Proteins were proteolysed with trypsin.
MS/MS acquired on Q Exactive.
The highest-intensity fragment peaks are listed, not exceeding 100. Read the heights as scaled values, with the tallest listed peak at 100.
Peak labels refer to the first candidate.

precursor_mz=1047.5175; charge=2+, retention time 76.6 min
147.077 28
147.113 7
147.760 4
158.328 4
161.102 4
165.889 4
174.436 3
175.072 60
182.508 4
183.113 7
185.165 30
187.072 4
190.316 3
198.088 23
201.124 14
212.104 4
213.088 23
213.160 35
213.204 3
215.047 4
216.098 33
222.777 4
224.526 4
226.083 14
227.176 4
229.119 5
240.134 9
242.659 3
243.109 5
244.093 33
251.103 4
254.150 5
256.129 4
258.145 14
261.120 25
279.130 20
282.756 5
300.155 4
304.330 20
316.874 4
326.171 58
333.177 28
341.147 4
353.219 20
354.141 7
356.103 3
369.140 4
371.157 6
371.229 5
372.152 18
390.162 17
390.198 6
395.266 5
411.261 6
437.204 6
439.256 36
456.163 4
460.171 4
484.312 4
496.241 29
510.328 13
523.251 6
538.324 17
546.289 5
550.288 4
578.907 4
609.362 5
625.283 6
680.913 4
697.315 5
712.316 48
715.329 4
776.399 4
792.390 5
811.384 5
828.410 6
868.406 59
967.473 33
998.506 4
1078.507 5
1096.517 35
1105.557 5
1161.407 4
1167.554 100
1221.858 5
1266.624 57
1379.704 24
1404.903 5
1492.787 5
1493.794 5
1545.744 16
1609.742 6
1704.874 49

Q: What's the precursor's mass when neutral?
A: Neutral mass: 2093.020 Da; formula: (m/z − 1.00728) × 2.

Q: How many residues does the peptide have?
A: Number of residues: 20.

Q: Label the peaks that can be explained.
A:
147.113	y1
333.177	y3
496.241	y4
625.283	y5
712.316	y6
811.384	y7
868.406	y8
967.473	y9
1096.517	y10
1167.554	y11
1266.624	y12
1379.704	y13
1492.787	y14
1704.874	y16
175.072	b2
390.162	b4
715.329	b7
828.410	b8
258.145	y2-H2O
1078.507	y10-H2O
244.093	b3-H2O
372.152	b4-H2O
697.315	b7-H2O
147.077	a2
187.072	GE internal
198.088	SQ-H2O internal
201.124	DL-CO internal
213.088	PD internal
216.098	SQ internal
227.176	LL internal
229.119	DL internal
300.155	VAE internal
326.171	PDL internal
341.147	QPD internal
439.256	PDLL internal
538.324	PDLLV internal
609.362	PDLLVA internal
1493.794	y14 iso1

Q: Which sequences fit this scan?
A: SSSQPDLLVAEVGVSEYGEK
Assignment confidence: firm
Probably mixed in: VIISAPSADAPMFVM(ox)GVNEK, charge 2, m/z 1046.53; its peaks: b2 213.160, y3 390.198, b5 484.312, y5 546.289, y7 792.390